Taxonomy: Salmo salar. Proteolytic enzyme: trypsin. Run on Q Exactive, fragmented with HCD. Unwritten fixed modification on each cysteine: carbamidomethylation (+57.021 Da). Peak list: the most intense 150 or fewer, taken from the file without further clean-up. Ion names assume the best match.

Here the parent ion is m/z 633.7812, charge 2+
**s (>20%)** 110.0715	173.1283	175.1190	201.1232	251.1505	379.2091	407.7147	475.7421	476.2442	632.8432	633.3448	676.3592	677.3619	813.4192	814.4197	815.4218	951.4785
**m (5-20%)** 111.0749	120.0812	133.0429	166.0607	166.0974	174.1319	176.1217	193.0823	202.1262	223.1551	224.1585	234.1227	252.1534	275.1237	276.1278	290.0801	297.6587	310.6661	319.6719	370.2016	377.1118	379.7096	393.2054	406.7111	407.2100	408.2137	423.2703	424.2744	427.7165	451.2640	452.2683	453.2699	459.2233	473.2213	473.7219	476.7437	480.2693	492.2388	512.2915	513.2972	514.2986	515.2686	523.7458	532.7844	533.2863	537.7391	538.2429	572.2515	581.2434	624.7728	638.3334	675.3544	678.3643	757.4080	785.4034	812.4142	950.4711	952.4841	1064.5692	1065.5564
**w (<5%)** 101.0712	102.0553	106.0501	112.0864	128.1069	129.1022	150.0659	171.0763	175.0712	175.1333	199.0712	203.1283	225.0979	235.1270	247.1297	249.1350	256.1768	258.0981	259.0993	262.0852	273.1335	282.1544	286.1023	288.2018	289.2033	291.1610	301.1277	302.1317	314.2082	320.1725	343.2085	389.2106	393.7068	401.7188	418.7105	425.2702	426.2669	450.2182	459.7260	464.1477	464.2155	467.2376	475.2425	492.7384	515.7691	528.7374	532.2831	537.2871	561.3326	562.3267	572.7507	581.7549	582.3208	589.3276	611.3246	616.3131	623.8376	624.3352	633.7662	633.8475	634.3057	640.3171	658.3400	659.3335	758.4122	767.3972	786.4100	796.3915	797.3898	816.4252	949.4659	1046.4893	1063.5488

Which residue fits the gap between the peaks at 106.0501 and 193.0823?
Spacing 87.0322 -> serine (S), residue mass 87.0320.

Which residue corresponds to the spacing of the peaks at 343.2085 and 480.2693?
The observed gap, 137.0608, agrees with the residue mass of histidine (H), 137.0589.

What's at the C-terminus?
Residue: serine (S).

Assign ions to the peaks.
y1 (106.0501), y2 (193.0823), b2 (256.1768), b3 (343.2085), b4 (480.2693), b5(2+) (291.1610), b6 (638.3334), b6(2+) (319.6719), b7 (785.4034), b7(2+) (393.2054), b8(2+) (473.2213), b9(2+) (537.7391), y2-H2O (175.0712), y4-H2O (464.1477), b5-H2O(2+) (282.1544), b6-H2O(2+) (310.6661), b7-H2O (767.3972), b8-H2O(2+) (464.2155), b9-H2O(2+) (528.7374), b10-H2O(2+) (572.2515), a7 (757.4080), prec-H2O(2+) (624.7728), int CES (377.1118), E immonium (102.0553), H immonium (110.0715), R-NH3 immonium (112.0864), F immonium (120.0812), C(cam) immonium (133.0429), H immonium M+1 (111.0749), b6(2+) M+1 (320.1725), b7(2+) M+1 (393.7068), b8(2+) M+1 (473.7219), b9(2+) M+1 (538.2429), b10-H2O(2+) M+1 (572.7507), a7 M+1 (758.4122), b7 M+1 (786.4100)

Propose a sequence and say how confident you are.
RVSHTGFCESS
Match confidence: 0.99

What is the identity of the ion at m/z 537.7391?
m/z 537.7391 is due to b9(2+), that is, the first 9 residues (RVSHTGFCE), charge 2+.

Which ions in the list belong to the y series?
y1 and y2.

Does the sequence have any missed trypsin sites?
Yes: after R1 (1 in all).

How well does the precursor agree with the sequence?
+1.5 ppm, based on a calculated m/z of 633.7802.